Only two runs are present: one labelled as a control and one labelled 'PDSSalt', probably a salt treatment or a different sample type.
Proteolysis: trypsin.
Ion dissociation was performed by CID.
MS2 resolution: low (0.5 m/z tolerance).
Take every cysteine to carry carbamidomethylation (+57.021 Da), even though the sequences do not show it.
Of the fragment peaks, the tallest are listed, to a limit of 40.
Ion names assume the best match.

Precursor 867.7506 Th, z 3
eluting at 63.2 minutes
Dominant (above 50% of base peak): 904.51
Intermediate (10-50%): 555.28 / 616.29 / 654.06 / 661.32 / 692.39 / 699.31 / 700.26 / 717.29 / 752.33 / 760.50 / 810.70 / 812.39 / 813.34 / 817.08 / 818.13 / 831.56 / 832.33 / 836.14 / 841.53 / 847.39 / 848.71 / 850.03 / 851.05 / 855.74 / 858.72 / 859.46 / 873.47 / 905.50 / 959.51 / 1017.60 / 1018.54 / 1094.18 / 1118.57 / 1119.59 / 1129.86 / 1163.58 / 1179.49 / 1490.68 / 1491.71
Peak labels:
654.06 → y11(2+)
1094.18 → y20(2+)
1129.86 → y21(2+)
717.29 → b10
873.47 → b11
699.31 → b10-H2O
700.26 → b10-H2O 13C
Plausible peptides:
- GSGAAAGSSARPPPMPQLDEFPFEGK - probable, 90%
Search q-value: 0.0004